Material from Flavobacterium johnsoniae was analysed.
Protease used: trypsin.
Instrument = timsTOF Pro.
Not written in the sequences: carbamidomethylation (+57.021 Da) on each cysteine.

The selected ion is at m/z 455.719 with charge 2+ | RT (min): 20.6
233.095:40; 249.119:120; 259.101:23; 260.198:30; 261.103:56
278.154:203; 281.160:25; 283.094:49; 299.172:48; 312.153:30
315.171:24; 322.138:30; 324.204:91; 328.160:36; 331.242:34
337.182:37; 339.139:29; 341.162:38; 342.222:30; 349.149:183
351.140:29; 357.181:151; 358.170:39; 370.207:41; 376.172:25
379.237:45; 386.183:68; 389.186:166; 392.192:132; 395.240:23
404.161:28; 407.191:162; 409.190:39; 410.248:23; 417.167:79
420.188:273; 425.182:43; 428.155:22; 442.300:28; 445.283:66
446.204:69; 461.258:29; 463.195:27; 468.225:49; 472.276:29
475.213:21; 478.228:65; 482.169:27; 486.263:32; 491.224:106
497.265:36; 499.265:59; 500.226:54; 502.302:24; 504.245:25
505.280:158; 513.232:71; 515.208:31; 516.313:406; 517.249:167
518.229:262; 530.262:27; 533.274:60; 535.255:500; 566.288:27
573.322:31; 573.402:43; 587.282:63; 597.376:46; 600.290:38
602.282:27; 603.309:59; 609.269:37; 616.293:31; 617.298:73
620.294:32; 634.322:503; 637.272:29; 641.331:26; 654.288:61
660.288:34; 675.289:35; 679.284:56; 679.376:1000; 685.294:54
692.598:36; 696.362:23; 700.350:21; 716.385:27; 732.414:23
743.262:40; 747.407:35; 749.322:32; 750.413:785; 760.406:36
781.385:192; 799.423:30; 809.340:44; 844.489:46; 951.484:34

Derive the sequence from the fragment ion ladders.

Taking the precursor at m/z 455.719 with its charge of 2+, we get a neutral mass of 909.423 Da.

Stepping through the y ions from the C-terminus, beginning from water plus a proton (19.018):
y2 278.154: +259.136 = tentatively K + M, order unknown
y3 407.191: +129.037 = E
y4 535.255: +128.064 = Q
y5 634.322: +99.067 = V
y6 781.385: +147.063 = F
MH+ minus the last y ion: 129.05 = E

From these steps alone: EFVQE(259.136 Da).

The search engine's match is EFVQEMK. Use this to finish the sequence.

MK accounts for the 259.136 gap (calc. 259.135).
The peptide's calculated mass is 909.427 Da.

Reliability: 0.99
Peak assignments: {"a2+": 249.119, "y2+": 278.154, "b3-H2O+": 358.170, "y3-H2O+": 389.186, "y3+": 407.191, "b4+": 504.245, "y4-H2O+": 517.249, "y4-NH3+": 518.229, "y4+": 535.255, "y5-NH3+": 617.298, "y5+": 634.322, "y6+": 781.385}